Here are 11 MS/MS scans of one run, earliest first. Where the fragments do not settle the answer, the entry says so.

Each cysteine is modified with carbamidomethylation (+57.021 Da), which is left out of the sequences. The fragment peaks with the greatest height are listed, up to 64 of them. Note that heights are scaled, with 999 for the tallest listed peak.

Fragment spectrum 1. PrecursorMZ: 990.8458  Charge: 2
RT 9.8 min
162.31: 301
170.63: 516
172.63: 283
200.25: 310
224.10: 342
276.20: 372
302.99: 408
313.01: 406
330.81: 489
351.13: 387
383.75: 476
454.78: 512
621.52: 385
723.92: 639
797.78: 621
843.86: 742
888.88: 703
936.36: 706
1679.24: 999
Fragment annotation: no assignments
Sequence: none found
Observed mass: 1979.677 Da

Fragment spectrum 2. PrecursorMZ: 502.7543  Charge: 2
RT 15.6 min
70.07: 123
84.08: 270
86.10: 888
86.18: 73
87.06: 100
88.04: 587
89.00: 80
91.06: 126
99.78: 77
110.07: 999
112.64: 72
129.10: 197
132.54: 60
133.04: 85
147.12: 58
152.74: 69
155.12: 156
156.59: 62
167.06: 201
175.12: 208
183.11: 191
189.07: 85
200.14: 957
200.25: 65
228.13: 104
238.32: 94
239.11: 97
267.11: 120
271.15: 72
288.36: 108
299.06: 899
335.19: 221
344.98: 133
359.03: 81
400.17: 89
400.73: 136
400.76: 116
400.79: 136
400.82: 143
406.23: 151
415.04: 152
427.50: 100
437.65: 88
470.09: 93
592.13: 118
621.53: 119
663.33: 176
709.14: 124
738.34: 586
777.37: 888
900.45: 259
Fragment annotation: immonium K-NH3 84.08 | immonium L/I 86.10 | a1 87.06 | y1-H2O 129.10 | a2 200.14 | b2 228.13 | y3 335.19 | y4 406.23 | y6 663.33 | y7 777.37
Sequence: NLNEQASTK
P(correct): 0.65
Competing matches: another sequence or form, 0.35
Observed mass: 1003.494 Da

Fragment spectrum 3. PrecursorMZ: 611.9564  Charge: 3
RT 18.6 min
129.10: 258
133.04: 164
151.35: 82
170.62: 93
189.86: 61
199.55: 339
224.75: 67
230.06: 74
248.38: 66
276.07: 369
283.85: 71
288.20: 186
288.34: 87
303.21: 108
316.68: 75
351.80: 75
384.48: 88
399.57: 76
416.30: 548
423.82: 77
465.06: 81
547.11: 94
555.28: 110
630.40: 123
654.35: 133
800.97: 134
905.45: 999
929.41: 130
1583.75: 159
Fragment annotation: no assignments
Sequence: no confident match
Observed mass: 1832.847 Da

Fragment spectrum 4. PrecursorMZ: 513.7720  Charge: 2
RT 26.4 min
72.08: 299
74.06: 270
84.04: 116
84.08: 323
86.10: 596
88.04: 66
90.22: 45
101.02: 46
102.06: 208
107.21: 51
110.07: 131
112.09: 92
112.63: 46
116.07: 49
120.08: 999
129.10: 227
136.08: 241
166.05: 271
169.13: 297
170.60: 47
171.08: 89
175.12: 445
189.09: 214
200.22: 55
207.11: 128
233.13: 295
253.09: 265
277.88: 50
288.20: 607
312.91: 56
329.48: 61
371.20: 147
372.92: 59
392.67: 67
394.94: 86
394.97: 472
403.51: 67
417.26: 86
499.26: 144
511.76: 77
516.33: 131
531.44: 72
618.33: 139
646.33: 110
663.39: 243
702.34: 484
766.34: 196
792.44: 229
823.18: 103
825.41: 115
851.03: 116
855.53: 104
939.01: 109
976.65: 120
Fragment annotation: immonium V 72.08 | immonium E-H2O 84.04 | immonium K-NH3 84.08 | immonium E 102.06 | immonium R-NH3 112.09 | immonium F 120.08 | y1 175.12 | a2 207.11 | y3 417.26 | y4 516.33 | y5 663.39 | y6 792.44
Sequence: FSEFVNKR
P(correct): 0.90
Competing matches: n/a
Precursor error: +0.0 ppm
Backbone bonds with an ion: 5 of 7
Observed mass: 1025.529 Da
Residues whose order the peaks leave open: F1-S2, N6-K7

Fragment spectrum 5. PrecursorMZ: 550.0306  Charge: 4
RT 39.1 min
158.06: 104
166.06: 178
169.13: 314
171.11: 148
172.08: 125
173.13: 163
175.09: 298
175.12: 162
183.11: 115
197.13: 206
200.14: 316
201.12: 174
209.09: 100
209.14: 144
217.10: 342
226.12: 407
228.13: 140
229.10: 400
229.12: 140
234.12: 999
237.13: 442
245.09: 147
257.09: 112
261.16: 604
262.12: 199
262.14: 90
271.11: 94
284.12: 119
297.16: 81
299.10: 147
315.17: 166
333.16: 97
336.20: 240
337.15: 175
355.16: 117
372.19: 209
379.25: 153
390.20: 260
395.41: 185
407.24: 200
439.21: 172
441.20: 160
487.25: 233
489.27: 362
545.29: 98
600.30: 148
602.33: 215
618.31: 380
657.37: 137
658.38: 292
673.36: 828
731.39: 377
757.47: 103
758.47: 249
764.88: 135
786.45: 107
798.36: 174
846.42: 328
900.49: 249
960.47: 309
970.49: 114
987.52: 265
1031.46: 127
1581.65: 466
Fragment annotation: no assignments
Sequence: no peptide assigned
Observed mass: 2196.093 Da

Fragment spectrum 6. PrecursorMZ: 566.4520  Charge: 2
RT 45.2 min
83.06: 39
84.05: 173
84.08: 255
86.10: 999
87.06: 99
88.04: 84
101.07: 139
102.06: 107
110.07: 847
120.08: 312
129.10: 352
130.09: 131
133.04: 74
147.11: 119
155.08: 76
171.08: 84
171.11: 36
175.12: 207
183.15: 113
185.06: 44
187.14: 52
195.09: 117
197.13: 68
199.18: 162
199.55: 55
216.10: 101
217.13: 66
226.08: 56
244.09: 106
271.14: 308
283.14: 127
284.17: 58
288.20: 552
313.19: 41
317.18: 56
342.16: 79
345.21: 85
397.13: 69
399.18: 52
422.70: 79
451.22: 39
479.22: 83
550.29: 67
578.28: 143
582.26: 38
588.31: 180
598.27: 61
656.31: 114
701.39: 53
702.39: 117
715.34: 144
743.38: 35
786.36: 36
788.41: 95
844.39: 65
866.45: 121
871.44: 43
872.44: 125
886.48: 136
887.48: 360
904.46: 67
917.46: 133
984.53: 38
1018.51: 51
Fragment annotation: no assignments
Sequence: not identified
Observed mass: 1130.889 Da

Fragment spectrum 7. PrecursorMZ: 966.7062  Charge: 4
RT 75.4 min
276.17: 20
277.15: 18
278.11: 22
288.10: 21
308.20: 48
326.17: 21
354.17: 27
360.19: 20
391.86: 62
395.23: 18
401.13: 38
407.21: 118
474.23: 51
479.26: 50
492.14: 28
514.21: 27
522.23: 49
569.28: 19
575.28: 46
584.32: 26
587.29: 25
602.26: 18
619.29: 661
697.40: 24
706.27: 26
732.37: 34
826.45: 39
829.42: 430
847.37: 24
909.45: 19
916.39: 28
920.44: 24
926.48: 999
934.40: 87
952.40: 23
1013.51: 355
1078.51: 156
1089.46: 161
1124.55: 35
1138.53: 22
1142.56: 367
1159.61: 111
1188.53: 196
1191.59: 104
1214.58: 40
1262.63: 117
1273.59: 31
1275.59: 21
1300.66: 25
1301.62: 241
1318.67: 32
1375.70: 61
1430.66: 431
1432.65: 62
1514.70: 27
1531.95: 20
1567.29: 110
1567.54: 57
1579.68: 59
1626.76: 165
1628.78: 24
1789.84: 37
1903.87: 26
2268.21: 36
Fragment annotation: y2 276.17 | int. YN 278.11 | int. PPI 308.20 | int. EPV 326.17 | int. PVY 360.19 | int. SPPI 395.23 | y3 407.21 | int. PVYN 474.23 | int. HVIE 479.26 | b4 492.14 | y4 522.23 | int. PVYNT 575.28 | int. PAIGM(ox)T 587.29 | y5-NH3 602.26 | y5 619.29 | b6 706.27 | y6 732.37 | y7 829.42 | y8-NH3 909.45 | y8 926.48 | b8-H2O 934.40 | b8 952.40 | y9 1013.51 | b19-NH3^2 1078.51 | b9 1089.46 | y10-H2O 1124.55 | y10 1142.56 | b10 1188.53 | y11 1273.59 | b11 1301.62 | b12 1430.66 | y14-CH4SO 1514.70 | b14 1626.76 | b15 1789.84 | b16 1903.87
Sequence: DTDCITFVHVIEPVYNTPAIGM(ox)TMESPPIPDMTR
P(correct): 0.95
Competing matches: n/a
Precursor error: +0.8 ppm
Backbone bonds with an ion: 20 of 33
Protein: Putative universal stress protein (G4VIW9)
Protein's organism: Schistosoma mansoni
Observed mass: 3862.796 Da
Residues whose order the peaks leave open: D1-C4, I5-T6, F7-V8, P13-V14, T17-T23, T33-R34

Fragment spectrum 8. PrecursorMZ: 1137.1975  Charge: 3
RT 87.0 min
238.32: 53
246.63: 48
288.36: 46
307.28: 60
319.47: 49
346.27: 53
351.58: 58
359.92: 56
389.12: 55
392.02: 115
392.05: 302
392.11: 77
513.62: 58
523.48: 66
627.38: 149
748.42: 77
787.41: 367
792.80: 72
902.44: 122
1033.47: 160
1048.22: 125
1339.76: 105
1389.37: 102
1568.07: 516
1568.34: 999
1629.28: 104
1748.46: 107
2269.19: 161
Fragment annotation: y5 627.38 | y6 787.41 | y7 902.44 | y8 1033.47
Sequence: FAYTEASIPTTTYDPEFLTDLMDCPELIR
P(correct): 0.60
Competing matches: another sequence or form, 0.40
Observed mass: 3408.571 Da

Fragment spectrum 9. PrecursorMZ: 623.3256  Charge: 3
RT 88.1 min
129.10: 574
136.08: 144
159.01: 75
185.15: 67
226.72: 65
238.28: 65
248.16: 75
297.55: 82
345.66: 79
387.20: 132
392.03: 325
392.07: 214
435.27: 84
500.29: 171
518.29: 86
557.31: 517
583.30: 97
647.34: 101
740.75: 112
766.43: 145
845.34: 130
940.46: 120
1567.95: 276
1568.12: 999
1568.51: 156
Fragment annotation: b2^2 129.10 | b4 500.29 | y5 518.29
Sequence: KKNEVNNHSDALGSVQK
P(correct): 0.60
Competing matches: another sequence or form, 0.40
Observed mass: 1866.955 Da

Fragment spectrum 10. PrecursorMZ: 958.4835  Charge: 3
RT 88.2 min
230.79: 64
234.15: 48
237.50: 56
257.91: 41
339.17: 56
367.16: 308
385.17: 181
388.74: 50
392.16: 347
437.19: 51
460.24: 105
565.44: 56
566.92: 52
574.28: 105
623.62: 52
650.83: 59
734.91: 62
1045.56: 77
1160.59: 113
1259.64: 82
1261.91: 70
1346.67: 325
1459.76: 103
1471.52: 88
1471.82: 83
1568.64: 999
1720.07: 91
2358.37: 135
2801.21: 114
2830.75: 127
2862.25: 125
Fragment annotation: b4-NH3 339.17 | b13 1259.64 | b14 1346.67
Sequence: GAINSLIDTPGGYSVLQKNSETRHCR
P(correct): 0.40
Competing matches: another sequence or form, 0.60
Observed mass: 2872.429 Da

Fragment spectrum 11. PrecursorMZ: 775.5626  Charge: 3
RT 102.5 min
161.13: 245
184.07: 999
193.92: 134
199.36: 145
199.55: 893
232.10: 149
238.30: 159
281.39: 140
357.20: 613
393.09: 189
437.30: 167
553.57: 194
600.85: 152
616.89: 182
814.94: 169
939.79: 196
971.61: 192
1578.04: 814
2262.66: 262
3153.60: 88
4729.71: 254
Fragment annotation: no assignments
Sequence: no reliable match
Observed mass: 2323.666 Da

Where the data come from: The biological material was derived from Schistosoma mansoni. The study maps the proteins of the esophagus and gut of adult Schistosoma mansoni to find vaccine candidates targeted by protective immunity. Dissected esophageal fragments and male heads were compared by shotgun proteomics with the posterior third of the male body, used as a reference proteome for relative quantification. Recorded for this sample: material: esophageal fragment; time: adult, 45 days after mouse infection. Proteins were subjected to digestion with trypsin.